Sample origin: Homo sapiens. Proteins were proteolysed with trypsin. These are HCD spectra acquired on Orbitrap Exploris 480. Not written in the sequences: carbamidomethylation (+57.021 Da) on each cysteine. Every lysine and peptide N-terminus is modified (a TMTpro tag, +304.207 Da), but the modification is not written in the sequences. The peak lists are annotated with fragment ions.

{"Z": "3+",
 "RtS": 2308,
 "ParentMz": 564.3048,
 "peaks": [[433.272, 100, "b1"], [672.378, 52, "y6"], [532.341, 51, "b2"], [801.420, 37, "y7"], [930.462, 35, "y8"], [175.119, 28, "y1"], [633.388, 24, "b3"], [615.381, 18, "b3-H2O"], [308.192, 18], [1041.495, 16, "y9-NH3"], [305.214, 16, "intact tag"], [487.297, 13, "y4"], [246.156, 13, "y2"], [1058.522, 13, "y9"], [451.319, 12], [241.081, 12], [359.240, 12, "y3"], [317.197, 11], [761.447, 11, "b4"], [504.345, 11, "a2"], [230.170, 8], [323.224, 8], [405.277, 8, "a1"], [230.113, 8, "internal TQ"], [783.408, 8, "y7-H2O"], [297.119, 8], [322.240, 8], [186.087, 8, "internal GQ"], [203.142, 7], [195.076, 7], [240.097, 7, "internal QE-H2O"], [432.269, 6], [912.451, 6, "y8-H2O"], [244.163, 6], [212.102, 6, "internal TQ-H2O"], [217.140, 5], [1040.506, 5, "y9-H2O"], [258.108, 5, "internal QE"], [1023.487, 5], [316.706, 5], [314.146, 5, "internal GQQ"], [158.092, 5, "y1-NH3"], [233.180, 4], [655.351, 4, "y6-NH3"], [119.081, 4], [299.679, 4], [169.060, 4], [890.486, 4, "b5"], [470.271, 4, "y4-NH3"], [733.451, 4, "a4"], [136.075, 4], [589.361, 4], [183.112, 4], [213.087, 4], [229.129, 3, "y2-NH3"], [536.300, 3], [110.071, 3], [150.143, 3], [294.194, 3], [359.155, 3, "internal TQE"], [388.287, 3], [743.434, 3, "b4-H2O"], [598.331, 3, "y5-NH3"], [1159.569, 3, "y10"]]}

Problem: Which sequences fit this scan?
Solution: QVTQEEGQQLAR
Certainty: 99%

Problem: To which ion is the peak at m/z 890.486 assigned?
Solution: The peak at m/z 890.486 comes from b5, that is, the first 5 residues (QVTQE), charge 1+.

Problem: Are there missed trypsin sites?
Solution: Zero missed sites.

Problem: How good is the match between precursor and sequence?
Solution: Since the calculated m/z is 564.3063, the error works out to -2.6 ppm.